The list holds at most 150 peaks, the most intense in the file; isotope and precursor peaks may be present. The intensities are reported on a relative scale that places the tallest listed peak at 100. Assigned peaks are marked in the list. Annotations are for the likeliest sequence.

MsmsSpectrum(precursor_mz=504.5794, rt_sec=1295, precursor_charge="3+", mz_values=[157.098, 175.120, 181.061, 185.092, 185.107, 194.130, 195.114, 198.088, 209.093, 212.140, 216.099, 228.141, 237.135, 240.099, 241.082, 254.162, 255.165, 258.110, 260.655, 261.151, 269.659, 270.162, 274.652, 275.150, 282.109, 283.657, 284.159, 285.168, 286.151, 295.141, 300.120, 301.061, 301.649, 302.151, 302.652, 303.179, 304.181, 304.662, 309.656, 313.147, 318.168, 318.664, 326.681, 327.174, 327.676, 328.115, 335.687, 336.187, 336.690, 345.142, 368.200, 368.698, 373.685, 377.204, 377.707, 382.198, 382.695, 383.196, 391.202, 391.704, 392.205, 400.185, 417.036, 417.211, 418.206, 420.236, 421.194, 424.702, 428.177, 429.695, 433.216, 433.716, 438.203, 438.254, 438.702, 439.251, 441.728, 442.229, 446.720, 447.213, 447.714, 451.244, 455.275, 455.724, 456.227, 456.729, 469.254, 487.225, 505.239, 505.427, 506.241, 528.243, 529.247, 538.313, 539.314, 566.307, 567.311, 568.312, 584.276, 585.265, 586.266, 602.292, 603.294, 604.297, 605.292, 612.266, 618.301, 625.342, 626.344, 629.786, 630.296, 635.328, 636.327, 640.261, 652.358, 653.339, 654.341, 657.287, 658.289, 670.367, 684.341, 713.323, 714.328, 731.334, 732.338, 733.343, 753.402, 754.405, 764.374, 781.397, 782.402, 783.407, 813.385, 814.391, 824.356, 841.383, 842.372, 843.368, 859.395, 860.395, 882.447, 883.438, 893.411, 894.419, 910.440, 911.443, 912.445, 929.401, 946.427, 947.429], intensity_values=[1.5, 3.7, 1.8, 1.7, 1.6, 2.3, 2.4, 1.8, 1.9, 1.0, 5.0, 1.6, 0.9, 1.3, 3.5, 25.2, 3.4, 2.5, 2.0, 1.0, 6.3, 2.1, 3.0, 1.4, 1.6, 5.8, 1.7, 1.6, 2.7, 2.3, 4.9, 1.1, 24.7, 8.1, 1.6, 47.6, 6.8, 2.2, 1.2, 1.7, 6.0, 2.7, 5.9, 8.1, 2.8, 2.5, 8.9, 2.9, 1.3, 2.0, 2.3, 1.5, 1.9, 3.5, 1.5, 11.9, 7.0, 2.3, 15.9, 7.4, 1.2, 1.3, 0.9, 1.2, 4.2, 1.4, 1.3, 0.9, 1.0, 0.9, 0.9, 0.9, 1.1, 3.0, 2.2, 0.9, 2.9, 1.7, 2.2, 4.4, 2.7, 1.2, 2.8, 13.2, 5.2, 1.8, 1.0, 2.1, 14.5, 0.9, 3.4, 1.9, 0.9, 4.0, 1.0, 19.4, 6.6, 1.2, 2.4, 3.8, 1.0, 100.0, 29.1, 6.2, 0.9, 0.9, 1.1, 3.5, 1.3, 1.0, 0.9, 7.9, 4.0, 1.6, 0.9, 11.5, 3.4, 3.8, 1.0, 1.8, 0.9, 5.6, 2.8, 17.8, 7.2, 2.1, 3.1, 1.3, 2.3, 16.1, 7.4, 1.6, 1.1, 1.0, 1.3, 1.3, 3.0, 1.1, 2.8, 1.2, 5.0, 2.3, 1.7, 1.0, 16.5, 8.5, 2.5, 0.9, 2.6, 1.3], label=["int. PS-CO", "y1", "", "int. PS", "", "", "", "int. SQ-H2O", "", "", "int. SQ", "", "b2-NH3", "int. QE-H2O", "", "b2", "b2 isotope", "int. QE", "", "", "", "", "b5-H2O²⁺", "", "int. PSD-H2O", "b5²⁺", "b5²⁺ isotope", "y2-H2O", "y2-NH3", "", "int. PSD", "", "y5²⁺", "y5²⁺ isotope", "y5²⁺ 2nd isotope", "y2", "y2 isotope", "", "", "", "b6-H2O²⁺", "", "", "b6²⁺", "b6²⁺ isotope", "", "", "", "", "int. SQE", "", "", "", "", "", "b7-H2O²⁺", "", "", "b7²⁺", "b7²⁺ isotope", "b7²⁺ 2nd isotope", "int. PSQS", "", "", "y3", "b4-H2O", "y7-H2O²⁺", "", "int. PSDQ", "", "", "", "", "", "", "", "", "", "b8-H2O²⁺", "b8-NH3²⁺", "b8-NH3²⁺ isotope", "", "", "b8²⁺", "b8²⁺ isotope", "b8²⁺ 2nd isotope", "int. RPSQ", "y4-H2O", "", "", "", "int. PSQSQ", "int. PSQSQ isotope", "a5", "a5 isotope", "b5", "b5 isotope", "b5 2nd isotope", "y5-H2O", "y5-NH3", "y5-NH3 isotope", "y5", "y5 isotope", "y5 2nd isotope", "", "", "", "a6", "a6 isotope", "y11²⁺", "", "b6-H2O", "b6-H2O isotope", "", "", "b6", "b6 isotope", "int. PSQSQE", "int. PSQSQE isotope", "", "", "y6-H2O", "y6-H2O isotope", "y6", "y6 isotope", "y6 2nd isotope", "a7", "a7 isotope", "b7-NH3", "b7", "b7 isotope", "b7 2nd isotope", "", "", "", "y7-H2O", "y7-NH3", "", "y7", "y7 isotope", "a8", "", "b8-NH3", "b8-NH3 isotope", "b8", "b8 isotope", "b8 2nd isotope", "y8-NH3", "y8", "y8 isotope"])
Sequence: PRPSQSQEPSDQR
ID confidence: 0.99
PTMs: none
Backbone bonds with an ion: 8 of 12
Protein: 1-aminocyclopropane-1-carboxylate synthase-like protein 1 (ACCS, Q96QU6)
Residues: 488-500
Precursor neutral mass: 1510.716 Da

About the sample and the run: The analysed material came from Homo sapiens. Fragmentation was carried out by HCD.